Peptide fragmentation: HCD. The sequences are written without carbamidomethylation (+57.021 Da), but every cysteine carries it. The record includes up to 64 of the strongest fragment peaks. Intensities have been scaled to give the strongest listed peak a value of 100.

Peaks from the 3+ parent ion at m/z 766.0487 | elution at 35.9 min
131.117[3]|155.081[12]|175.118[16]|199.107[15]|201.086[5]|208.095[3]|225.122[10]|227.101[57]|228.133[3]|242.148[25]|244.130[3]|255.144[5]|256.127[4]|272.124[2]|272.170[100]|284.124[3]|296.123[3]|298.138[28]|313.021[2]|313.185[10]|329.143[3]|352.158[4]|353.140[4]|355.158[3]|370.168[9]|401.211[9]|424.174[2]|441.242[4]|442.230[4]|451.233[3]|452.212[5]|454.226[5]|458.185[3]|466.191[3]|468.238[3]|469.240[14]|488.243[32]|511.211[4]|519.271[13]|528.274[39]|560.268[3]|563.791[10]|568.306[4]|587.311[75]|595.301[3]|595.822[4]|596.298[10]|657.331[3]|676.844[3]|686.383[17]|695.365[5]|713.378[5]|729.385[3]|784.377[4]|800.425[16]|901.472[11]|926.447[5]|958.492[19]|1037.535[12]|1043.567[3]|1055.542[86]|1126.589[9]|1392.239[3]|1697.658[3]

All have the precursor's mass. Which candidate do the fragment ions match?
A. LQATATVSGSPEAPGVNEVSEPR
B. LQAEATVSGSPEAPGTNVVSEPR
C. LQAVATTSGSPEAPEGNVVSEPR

B, sequence LQAEATVSGSPEAPGTNVVSEPR. The matched b and y ions number 7 for A, 18 for B and 9 for C.

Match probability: 99%
What each peak is:
ion	m/z
int(PG)	155.081
y1	175.118
int(PE-CO)	199.107
int(AE)	201.086
b2-NH3	225.122
int(PE)	227.101
b2	242.148
int(VSG)	244.130
y2-NH3	255.144
int(PGT)	256.127
int(AEA)	272.124
y2	272.170
int(PEA)	298.138
b3	313.185
int(QAE)	329.143
int(EAPG)	355.158
int(PGTN)	370.168
y3	401.211
b4	442.230
y8²⁺	451.233
int(PEAPG)	452.212
int(PGTNV)	469.240
y4	488.243
y10-H2O²⁺	519.271
y10²⁺	528.274
y11²⁺	563.791
int(PGTNVV)	568.306
y5	587.311
b6-H2O	596.298
y13²⁺	676.844
y6	686.383
b7-H2O	695.365
b7	713.378
y8	901.472
b10-H2O	926.447
y9	958.492
y10-H2O	1037.535
y10	1055.542
y11	1126.589